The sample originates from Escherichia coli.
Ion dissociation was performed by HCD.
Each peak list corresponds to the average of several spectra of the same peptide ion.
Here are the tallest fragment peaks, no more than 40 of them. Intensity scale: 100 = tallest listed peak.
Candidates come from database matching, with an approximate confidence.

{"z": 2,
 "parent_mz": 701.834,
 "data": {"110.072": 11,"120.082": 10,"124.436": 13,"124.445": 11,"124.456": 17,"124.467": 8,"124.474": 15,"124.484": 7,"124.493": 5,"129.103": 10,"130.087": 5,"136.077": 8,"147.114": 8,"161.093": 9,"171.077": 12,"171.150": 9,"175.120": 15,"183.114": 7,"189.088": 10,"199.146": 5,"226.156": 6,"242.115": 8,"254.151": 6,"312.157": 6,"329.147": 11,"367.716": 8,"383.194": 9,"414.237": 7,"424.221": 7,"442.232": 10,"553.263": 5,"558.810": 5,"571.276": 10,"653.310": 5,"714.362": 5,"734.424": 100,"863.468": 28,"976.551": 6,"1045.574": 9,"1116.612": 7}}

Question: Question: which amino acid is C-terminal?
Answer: The residue is arginine (R).

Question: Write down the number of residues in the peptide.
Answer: Its length is 12 residues.

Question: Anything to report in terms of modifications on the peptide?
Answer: Yes, the peptide has phosphorylation on S4.

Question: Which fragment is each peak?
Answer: 175.12 (y1 +R), 734.42 (y6), 367.72 (y6++), 863.47 (y7 +E), 976.55 (y8 +L), 189.09 (b2 +TS), 1045.57 (y9-H3PO4), 1116.61 (y10-H3PO4), 558.81 (y10-H3PO4++), 171.08 (b2-H2O), 242.12 (b3-H2O), 329.15 (b4-H3PO4), 442.23 (b5-H3PO4), 571.28 (b6-H3PO4), 161.09 (a2), 136.08 (immonium Y)

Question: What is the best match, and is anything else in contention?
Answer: TSAS(ph)LEPSYVLR, 98%